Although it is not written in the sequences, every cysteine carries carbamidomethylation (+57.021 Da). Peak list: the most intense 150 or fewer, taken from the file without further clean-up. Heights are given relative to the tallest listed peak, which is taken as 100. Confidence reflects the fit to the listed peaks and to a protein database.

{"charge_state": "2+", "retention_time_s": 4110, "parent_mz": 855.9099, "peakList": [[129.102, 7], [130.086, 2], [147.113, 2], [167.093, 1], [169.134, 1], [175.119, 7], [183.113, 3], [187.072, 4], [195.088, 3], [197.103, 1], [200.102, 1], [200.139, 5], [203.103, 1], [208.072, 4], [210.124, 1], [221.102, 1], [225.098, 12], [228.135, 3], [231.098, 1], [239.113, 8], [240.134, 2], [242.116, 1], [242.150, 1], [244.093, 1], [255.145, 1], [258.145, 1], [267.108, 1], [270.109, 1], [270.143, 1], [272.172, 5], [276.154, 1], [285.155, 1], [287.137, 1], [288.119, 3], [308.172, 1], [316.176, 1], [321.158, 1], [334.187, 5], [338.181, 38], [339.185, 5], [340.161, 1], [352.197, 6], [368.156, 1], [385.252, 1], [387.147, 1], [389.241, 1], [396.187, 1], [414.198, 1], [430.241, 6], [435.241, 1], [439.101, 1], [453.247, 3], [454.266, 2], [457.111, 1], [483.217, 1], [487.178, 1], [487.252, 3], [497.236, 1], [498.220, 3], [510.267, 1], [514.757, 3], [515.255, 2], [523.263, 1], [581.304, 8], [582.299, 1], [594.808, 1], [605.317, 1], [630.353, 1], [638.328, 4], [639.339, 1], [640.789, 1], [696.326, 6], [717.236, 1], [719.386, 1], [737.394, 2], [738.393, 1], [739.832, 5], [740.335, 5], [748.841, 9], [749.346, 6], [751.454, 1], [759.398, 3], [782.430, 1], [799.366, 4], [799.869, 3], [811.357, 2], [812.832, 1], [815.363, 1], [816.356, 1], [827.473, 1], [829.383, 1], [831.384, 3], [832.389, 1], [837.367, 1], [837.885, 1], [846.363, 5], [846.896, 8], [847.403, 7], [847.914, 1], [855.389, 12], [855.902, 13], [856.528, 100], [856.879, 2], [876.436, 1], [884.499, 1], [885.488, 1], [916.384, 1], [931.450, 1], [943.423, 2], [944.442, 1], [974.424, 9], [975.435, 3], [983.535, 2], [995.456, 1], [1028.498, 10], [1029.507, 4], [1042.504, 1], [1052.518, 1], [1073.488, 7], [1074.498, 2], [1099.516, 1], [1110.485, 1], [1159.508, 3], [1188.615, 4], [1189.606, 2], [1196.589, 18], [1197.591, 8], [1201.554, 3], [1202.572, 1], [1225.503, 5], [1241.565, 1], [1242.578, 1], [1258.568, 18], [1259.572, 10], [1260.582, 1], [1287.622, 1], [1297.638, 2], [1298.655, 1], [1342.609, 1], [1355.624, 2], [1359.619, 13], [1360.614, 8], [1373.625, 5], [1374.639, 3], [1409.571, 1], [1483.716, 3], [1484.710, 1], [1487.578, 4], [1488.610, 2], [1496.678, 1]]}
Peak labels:
175.119	y1
338.181	y2
581.304	y4
696.326	y5
811.357	y6
974.424	y7
1073.488	y8
1201.554	y9
1258.568	y10
1359.619	y11
1496.678	y12
748.841	y12 2+
799.366	y13 2+
352.197	b3
453.247	b4
510.267	b5
638.328	b6
737.394	b7
1373.625	b12
321.158	y2-NH3
739.832	y12-H2O 2+
334.187	b3-H2O
719.386	b7-H2O
1355.624	b12-H2O
846.896	p-H2O 2+
855.902	p 2+
200.139	int(QV-CO)
221.102	int(TH-H2O)
228.135	int(QV)
239.113	int(TH)
285.155	int(GQV)
287.137	int(TGQ)
340.161	int(THT)
339.185	y2 isotope
738.393	b7 isotope
740.335	y12-H2O 2+ isotope
749.346	y12 2+ isotope
799.869	y13 2+ isotope
847.403	p-H2O 2+ isotope
975.435	y7 isotope
1074.498	y8 isotope
1259.572	y10 isotope
1260.582	y10 2nd isotope
1360.614	y11 isotope
1374.639	b12 isotope
Putative peptide: ITHTGQVYDDKDYR
Match probability: 99%
Mods: none
Intensity explained: 43%
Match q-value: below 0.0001
Observed mass: 1709.805 Da
Order not shown by the fragments: K11-D12

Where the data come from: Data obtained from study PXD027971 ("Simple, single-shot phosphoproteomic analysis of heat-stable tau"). Organisms in this study: Macaca mulatta and Rattus norvegicus. Experimental condition: material: dorsolateral prefrontal cortex; time: 19.5 years of age; age group: aged, low tau phosphorylation; extract: heat-stable fraction, total lysate (unenriched). For digestion, trypsin was used. Source instrument: Q Exactive.